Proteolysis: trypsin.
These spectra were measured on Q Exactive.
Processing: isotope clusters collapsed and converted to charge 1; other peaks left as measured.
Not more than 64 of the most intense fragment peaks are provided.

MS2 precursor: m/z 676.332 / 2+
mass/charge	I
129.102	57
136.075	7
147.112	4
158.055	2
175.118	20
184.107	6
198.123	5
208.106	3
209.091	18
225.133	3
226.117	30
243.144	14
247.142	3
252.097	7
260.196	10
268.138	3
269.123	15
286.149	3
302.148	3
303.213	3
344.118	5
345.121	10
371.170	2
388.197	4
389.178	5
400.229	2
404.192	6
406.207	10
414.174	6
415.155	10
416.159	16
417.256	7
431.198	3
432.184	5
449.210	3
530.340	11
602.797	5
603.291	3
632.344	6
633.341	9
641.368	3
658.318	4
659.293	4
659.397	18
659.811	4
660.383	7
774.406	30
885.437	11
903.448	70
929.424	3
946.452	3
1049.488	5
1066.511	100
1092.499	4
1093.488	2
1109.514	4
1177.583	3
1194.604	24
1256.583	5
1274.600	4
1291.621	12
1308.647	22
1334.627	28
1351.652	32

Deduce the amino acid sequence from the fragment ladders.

Precursor: m/z 676.332; charge: 2+; neutral mass: 1350.649 Da.

y series, C-terminal end first, starting from the mass of water plus a proton (19.018):
y1 175.118: +156.100 = R
y2 303.213: +128.095 = K
y3 417.256: +114.043 = N
y4 530.340: +113.084 = L/I
y6 774.406: +244.066 = perhaps D + E (order unknown)
y7 903.448: +129.042 = E
y8 1066.511: +163.063 = Y
y9 1194.604: +128.093 = K
Whole peptide (MH+) minus the last y ion: 157.05 = N with the terminal +43.01

b ladder, read from the N-terminal end, beginning with a proton (1.007):
b1 158.055: +157.048 = N with the terminal +43.01
b2 286.149: +128.094 = K
b3 449.210: +163.061 = Y

Partial sequence: [Carbamyl]-NKYE[gap 244.066]LNKR. Mass does not tell L from I, so L stands for either.

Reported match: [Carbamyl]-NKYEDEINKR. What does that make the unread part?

244.066: DE, 244.070 by calculation
Total: 1350.653 Da calculated, 1350.649 Da from the precursor.

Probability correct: 85%
Identified fragments: y8 at 1066.511; y7 at 903.448; precursor at 1351.652; y6 at 774.406; y9 at 1194.604; y1 at 175.118; b2-NH3 at 269.123; internal-NK at 243.144; y4 at 530.340; y7-H2O at 885.437; y3 at 417.256; immonium Y at 136.075; y8-NH3 at 1049.488; b3-NH3 at 432.184; b3-H2O at 431.198; y9-NH3 at 1177.583; b3 at 449.210; b2-H2O at 268.138; y2 at 303.213; y5-H2O at 641.368; b2 at 286.149; b1 at 158.055; y3-NH3 at 400.229